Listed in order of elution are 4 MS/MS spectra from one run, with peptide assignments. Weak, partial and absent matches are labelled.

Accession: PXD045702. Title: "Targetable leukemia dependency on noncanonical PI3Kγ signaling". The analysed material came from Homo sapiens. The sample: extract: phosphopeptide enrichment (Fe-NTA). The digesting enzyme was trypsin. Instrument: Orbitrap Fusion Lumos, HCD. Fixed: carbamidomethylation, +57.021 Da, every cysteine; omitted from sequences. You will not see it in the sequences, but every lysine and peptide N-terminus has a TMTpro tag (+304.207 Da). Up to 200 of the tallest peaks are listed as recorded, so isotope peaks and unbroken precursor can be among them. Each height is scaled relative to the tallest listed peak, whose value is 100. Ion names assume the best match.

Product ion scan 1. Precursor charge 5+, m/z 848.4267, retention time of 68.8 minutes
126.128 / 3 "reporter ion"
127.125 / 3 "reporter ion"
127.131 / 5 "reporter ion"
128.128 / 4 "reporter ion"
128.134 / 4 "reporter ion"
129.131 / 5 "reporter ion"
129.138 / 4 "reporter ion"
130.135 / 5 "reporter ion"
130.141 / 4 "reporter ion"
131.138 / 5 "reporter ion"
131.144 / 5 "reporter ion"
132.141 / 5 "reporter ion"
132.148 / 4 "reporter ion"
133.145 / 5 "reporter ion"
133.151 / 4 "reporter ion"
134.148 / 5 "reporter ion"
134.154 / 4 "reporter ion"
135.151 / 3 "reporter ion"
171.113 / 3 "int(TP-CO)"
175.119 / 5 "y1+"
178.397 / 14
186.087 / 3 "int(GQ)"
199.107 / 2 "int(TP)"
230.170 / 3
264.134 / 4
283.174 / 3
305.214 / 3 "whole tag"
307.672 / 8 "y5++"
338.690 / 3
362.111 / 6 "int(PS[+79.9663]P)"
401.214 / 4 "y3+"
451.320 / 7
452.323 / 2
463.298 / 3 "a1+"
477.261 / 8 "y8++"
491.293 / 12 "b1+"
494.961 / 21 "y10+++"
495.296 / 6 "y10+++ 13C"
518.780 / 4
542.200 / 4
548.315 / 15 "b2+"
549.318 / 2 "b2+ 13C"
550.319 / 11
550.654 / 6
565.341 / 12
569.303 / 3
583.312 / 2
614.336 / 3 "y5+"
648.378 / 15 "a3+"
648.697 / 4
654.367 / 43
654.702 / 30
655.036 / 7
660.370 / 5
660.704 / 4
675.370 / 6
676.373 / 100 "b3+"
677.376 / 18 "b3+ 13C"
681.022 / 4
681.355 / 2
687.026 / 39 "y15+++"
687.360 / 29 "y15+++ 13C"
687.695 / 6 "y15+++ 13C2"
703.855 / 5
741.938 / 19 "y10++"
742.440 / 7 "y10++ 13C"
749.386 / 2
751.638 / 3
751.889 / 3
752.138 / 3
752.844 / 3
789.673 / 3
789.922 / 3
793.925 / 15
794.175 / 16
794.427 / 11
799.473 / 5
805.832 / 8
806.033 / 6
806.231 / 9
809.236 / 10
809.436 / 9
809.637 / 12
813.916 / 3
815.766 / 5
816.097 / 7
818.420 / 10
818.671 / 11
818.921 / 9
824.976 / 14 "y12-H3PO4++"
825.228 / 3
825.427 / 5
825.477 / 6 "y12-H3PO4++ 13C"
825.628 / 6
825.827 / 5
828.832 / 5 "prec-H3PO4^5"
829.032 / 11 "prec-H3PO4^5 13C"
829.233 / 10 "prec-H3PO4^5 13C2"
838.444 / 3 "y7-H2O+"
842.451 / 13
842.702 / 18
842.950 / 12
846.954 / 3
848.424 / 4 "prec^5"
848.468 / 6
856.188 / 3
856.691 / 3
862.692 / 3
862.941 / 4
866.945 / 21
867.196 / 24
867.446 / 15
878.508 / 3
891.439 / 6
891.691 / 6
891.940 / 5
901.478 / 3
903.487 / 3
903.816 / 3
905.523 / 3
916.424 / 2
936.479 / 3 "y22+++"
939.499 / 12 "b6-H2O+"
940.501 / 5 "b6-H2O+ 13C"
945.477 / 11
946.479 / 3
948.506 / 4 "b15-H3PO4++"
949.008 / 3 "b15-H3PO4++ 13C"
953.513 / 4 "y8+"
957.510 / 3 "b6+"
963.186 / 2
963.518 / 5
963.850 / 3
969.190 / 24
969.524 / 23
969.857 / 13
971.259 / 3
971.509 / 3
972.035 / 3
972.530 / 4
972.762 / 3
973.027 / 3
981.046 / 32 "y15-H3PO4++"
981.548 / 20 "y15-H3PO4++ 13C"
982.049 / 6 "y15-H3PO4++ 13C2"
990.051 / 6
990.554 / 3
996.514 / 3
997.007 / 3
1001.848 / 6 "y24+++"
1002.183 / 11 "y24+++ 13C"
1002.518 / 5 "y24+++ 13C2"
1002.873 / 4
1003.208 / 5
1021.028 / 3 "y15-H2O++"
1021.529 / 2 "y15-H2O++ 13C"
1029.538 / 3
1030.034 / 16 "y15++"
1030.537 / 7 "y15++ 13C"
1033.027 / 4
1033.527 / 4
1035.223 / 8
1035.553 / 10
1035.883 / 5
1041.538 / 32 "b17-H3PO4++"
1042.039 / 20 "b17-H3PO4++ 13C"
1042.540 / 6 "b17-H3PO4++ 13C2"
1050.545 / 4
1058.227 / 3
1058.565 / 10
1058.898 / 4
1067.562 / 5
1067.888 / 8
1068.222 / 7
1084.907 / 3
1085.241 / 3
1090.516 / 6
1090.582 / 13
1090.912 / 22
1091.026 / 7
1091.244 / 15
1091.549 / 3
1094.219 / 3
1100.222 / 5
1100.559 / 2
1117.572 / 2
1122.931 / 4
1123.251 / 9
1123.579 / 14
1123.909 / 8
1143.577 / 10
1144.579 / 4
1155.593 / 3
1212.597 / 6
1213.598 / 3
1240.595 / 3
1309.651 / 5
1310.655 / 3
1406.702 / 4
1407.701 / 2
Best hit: WGQPPSPT[+79.9663]PVPRPPDADPNTPS[+79.9663]PKPLEGRPER
Conf.: 50%
Competing matches: WGQPPS[+79.9663]PTPVPRPPDADPNTPS[+79.9663]PKPLEGRPER - 45%
Protein's organism: Homo sapiens

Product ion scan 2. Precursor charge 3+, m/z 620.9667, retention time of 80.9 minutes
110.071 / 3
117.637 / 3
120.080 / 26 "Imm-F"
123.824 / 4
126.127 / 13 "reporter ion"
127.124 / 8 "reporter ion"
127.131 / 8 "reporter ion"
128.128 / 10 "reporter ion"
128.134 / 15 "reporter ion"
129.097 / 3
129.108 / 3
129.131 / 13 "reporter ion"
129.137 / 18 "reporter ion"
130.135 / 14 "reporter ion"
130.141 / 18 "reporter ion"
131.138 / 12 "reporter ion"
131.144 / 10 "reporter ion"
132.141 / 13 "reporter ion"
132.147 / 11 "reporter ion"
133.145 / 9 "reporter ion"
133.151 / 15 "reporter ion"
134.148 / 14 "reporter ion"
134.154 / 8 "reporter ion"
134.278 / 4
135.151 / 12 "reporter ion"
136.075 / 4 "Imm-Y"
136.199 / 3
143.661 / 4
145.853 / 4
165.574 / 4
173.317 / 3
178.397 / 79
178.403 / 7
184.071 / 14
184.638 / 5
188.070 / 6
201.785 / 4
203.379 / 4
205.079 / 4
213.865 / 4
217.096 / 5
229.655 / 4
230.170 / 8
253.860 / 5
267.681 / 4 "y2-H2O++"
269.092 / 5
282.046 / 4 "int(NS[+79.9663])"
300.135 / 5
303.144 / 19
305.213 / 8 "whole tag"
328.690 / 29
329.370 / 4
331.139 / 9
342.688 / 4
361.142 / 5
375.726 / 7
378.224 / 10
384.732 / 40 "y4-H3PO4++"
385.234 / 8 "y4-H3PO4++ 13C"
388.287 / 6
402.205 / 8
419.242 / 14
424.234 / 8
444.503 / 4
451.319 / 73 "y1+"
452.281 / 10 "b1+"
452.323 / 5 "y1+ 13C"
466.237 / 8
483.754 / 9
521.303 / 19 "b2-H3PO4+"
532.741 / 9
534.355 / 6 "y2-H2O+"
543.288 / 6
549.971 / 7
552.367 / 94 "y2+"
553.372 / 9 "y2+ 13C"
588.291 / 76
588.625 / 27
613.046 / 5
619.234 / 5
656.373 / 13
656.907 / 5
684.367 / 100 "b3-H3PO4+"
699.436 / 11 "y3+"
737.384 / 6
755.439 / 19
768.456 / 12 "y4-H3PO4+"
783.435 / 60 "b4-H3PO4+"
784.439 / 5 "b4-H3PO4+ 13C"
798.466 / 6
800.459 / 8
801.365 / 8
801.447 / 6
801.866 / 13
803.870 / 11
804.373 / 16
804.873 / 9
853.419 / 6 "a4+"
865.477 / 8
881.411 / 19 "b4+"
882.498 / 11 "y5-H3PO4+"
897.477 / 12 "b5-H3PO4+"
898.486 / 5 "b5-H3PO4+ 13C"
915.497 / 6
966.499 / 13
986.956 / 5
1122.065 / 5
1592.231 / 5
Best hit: FS[+79.9663]YVNS[+79.9663]FTK
Conf.: 99%
Cleavages seen: 5 of 8 | Protein's organism: Homo sapiens

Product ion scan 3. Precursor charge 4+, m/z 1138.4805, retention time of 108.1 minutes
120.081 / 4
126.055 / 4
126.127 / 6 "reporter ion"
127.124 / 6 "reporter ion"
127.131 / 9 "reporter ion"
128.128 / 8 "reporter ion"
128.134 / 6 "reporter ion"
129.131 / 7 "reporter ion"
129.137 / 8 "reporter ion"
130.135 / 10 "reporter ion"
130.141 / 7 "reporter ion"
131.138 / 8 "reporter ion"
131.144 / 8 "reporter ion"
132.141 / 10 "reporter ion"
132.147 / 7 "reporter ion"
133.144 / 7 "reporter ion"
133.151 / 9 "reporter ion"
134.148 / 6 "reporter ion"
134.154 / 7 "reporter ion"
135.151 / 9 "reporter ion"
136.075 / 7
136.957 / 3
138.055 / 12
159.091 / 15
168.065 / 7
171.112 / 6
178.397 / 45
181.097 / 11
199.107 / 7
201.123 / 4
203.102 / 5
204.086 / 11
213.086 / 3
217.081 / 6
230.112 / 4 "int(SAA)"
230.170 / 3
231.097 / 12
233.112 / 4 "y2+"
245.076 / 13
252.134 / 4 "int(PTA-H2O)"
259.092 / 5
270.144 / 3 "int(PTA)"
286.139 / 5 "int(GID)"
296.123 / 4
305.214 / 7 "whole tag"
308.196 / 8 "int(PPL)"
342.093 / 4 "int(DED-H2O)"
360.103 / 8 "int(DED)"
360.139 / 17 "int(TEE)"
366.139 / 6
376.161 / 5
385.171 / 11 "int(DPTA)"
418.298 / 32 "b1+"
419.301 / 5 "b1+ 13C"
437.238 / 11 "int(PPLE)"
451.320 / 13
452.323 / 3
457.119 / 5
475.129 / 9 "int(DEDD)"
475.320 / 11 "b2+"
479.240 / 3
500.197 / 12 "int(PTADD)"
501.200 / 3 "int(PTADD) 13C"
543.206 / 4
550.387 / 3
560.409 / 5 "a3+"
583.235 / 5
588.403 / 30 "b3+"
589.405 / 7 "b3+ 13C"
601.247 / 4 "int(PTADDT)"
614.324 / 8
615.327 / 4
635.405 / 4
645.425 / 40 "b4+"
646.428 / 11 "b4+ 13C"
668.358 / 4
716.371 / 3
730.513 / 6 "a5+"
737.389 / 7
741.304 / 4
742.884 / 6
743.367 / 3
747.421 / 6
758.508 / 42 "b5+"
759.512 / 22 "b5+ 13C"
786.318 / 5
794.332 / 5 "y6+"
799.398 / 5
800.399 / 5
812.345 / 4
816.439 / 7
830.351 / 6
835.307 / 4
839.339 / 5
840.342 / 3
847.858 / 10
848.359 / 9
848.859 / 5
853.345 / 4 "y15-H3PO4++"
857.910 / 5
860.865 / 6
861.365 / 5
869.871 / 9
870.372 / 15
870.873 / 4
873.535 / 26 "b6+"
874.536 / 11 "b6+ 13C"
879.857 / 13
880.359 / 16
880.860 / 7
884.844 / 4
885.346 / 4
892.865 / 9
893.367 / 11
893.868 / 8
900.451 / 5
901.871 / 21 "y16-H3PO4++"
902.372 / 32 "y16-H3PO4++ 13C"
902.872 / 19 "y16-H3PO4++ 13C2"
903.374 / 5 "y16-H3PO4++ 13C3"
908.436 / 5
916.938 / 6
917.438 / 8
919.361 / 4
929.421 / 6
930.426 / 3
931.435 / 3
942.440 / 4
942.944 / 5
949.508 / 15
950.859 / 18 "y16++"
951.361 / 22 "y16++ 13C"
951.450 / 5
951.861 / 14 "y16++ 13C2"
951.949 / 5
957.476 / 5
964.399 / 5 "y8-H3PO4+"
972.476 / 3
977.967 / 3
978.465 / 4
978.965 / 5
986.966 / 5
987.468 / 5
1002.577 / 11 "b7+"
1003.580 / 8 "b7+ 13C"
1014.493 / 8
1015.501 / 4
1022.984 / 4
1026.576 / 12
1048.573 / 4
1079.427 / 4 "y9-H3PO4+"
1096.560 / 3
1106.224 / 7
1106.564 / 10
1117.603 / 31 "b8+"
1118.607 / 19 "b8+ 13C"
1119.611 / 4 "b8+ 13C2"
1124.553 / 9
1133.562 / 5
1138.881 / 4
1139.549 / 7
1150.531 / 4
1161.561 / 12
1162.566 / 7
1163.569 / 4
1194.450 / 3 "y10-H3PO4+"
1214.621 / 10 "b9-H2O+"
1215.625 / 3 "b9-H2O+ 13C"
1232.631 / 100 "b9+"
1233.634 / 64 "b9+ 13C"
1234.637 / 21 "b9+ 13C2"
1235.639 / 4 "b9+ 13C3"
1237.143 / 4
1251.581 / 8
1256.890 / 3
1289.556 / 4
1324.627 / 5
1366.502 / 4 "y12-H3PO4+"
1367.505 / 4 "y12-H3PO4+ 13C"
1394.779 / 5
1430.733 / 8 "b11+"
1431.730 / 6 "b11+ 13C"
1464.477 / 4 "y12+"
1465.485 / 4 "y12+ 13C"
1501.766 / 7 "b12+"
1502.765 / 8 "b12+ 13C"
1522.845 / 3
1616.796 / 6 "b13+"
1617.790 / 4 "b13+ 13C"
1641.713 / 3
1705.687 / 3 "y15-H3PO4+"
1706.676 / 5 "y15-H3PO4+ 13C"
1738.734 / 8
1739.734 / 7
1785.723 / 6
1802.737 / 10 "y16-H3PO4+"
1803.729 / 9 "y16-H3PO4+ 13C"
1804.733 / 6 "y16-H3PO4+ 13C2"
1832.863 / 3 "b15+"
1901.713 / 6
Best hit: LGLGIDEDDPTADDTSAAVTEEMPPLEGDDDTS[+79.9663]RM[+15.9949]EEVD
Conf.: 65%
Competing matches: LGLGIDEDDPTADDTSAAVTEEMPPLEGDDDT[+79.9663]SRM[+15.9949]EEVD - 25%
Protein's organism: Homo sapiens

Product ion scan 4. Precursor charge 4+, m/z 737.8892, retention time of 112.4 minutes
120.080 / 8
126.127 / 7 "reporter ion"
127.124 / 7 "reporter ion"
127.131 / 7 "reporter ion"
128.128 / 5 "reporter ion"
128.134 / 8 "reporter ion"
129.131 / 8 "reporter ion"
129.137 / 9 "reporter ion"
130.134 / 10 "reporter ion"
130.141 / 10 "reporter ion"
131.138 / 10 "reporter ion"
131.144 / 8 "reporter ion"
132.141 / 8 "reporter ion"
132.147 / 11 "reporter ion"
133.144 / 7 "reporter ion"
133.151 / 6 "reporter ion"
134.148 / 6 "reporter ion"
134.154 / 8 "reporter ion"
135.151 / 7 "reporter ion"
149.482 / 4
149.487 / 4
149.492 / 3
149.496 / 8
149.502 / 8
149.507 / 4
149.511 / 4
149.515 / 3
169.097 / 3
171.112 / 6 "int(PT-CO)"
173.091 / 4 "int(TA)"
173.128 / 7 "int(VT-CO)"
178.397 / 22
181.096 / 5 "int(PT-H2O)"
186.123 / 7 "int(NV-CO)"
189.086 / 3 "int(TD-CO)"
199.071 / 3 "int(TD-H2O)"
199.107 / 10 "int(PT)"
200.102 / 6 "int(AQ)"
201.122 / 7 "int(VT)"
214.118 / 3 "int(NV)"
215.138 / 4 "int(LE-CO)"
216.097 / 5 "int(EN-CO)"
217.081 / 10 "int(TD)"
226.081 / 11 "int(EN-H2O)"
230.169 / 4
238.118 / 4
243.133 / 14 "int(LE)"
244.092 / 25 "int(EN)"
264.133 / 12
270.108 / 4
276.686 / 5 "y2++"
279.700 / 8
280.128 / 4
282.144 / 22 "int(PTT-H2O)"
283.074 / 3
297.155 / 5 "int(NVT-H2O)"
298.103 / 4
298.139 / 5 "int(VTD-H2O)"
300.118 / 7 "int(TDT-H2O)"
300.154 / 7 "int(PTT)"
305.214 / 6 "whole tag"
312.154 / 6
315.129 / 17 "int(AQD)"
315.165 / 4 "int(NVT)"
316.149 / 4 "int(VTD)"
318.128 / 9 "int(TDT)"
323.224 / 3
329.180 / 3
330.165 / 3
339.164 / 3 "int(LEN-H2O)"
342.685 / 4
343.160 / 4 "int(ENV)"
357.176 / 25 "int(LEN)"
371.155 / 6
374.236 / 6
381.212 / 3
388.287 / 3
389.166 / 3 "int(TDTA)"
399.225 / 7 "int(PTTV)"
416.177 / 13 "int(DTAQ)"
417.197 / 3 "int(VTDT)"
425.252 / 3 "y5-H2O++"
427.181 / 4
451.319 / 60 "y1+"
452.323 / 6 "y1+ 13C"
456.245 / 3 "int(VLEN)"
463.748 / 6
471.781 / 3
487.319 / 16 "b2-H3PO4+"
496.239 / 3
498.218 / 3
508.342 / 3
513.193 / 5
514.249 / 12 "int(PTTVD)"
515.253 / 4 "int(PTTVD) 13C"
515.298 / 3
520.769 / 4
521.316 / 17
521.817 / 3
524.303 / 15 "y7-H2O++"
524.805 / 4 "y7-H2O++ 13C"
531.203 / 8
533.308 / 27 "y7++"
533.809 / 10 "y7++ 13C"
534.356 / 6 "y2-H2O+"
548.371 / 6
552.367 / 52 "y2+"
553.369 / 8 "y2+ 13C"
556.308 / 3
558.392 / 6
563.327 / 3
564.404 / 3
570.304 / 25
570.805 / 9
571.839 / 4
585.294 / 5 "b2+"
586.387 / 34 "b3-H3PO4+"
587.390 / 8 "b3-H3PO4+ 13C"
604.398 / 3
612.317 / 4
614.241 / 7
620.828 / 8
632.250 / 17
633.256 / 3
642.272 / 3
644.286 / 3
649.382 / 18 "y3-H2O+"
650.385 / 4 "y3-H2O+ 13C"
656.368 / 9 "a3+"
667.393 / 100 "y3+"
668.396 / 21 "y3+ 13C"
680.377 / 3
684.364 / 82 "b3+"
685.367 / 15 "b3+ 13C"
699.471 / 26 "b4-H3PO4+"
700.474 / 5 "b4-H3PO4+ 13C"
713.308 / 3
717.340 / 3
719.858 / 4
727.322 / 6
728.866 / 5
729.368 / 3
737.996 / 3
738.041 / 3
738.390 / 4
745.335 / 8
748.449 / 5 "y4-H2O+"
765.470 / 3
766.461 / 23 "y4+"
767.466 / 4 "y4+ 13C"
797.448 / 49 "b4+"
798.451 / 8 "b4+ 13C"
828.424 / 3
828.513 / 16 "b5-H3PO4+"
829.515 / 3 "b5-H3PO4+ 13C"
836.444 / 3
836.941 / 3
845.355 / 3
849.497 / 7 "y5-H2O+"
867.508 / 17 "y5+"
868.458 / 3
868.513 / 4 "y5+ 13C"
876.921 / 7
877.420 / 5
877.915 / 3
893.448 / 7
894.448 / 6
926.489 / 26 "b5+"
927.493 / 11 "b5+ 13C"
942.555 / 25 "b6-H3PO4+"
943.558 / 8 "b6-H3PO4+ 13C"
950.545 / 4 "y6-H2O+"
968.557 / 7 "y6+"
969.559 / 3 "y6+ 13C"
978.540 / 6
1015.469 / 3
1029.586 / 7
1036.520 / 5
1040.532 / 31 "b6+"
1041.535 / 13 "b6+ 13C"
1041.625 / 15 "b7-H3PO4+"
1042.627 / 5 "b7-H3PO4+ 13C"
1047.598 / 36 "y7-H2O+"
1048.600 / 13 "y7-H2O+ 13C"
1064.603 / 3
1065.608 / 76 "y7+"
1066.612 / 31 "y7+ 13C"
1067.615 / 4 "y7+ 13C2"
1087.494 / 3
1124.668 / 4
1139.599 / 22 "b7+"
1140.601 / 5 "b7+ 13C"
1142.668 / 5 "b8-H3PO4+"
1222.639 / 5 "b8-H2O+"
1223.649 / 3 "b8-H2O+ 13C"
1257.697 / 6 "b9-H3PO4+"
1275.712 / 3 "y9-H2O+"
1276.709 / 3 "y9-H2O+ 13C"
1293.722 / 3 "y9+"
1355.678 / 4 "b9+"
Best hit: S[+79.9663]LVLENVTDTAQDIPTTVDTK
Conf.: 99%
Cleavages seen: 15 of 20 | Protein's organism: Homo sapiens